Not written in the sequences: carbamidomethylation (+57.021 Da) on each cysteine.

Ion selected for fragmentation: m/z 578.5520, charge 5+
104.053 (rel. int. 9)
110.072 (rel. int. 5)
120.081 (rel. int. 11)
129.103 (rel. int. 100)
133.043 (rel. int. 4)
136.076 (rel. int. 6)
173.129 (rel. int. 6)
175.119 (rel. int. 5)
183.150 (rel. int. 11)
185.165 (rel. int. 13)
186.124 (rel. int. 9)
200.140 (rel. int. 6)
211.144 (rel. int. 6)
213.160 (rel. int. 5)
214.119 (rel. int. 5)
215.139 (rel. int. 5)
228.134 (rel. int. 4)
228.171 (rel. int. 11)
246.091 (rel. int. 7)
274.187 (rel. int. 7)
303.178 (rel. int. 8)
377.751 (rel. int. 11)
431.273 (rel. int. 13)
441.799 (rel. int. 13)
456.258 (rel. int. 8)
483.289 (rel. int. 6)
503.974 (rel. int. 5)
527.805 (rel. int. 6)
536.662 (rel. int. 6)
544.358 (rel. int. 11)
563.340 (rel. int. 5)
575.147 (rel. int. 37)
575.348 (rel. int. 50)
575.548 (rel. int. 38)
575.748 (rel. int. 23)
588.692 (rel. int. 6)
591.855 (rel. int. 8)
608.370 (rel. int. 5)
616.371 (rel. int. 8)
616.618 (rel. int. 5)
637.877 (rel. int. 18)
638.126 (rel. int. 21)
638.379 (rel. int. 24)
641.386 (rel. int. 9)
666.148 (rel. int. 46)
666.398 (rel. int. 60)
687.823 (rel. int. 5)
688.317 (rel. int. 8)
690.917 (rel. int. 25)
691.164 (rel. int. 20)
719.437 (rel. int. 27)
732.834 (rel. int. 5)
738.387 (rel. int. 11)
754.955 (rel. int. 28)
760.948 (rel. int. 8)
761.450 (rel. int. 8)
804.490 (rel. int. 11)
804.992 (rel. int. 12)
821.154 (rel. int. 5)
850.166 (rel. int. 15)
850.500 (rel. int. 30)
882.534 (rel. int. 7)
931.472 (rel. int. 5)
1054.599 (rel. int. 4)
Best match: KVISSANRAVVGVVAGGGRIDKPILKAGR
Probability correct: 0.99
Close rivals: none in contention
Mods: none
Molecular formula: C126H226N42O35
Share of listed intensity explained: 46%
Organism: Homo sapiens
Precursor neutral mass: 2887.724 Da
Annotation: {"y1": 175.119, "y3": 303.178, "y4": 431.273, "y5": 544.358, "y7^2+": 377.751, "y8^2+": 441.799, "y14^2+": 719.437, "y16^2+": 804.490, "y16^3+": 536.662, "y18^2+": 882.534, "y18^3+": 588.692, "y25^3+": 821.154, "y26^3+": 850.166, "b2": 228.171, "b11^2+": 563.340, "b12^2+": 591.855, "b13^2+": 641.386, "b14^2+": 690.917, "b16^2+": 754.955, "b2-NH3": 211.144, "prec-NH3^5+": 575.147, "int VAG": 228.134, "prec-NH3^5+ M+1": 575.348, "prec-NH3^5+ M+2": 575.548, "prec-NH3^5+ M+3": 575.748, "y16^2+ M+1": 804.992, "y26^3+ M+1": 850.500}

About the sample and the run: Taxon: Homo sapiens. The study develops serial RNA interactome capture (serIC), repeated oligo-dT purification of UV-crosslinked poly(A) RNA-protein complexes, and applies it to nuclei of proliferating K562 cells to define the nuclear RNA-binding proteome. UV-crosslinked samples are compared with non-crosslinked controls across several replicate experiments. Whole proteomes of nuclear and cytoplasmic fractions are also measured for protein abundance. Experimental condition: strain: K562; material: cytoplasmic fraction; extract: total protein; method: nanoLC-MS/MS Q Exactive Plus, data-dependent; fraction: unfractionated. Protease used: trypsin. Fragmentation: HCD.